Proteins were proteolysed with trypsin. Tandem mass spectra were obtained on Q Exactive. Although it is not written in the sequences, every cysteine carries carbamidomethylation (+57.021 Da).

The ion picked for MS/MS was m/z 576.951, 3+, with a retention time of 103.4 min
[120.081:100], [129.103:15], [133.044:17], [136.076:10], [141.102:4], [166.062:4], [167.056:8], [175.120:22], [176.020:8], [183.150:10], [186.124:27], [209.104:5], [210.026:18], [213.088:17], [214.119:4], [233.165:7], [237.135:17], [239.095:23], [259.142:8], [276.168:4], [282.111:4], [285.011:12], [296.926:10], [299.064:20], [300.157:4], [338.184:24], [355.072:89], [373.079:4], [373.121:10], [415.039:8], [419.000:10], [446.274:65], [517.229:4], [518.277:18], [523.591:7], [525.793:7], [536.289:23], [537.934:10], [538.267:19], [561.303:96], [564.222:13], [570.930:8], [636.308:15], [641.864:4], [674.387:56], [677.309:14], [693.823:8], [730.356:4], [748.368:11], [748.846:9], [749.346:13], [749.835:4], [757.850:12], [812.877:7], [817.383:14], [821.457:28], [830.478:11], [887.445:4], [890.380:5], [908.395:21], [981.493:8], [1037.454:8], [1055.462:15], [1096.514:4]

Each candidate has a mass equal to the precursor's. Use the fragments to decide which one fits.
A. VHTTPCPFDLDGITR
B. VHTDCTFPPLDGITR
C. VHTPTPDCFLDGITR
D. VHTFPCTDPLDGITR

Option C.

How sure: firm
What each peak is: 120.081 = Imm-F, 133.044 = Imm-C(cam), 175.120 = y1, 186.124 = y3-H2O^2, 213.088 = internal PD, 237.135 = b2, 259.142 = y2-NH3, 276.168 = y2, 300.157 = internal TPT, 338.184 = b3, 373.121 = internal PDC, 446.274 = y4, 518.277 = b5-H2O, 536.289 = b5, 561.303 = y5, 674.387 = y6, 730.356 = b7-H2O, 748.368 = b7, 821.457 = y7, 890.380 = b8-H2O, 908.395 = b8, 981.493 = y8, 1037.454 = b9-H2O, 1055.462 = b9, 1096.514 = y9